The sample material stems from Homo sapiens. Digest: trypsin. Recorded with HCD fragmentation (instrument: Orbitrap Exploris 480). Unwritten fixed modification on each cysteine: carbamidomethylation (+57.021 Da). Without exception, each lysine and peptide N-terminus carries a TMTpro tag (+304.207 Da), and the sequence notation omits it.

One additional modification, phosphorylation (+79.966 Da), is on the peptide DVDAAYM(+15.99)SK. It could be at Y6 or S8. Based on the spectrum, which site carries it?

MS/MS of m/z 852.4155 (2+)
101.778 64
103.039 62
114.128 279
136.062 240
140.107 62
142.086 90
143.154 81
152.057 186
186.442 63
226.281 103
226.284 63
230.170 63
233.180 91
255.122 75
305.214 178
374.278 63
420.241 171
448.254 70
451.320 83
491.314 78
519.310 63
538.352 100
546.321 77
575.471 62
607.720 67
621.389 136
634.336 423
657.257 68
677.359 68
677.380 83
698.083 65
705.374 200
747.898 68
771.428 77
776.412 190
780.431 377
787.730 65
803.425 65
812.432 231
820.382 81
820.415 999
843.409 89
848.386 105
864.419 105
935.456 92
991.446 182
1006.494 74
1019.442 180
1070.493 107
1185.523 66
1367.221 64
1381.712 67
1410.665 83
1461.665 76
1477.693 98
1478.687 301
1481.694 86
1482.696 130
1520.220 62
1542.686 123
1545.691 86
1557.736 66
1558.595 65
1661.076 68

site: Y6 | peptide: DVDAAY(+79.97)M(+15.99)SK. Modification at Y6 explains y2 at 538.352 and b6 at 1019.442; modification at S8 does not.

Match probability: 99%
Peak annotations:
820.415	precursor-CH4SO^2
634.336	b3
705.374	b4
776.412	b5
991.446	a6
1019.442	b6
305.214	cleaved tag
420.241	b1
621.389	y3-CH4SO
1070.493	y6
864.419	y4-CH4SO
538.352	y2
935.456	y5-CH4SO
843.409	precursor-H2O^2
677.380	a4
451.320	y1
491.314	a2
1006.494	y6-CH4SO
1185.523	y7
803.425	precursor-H3PO4^2
519.310	b2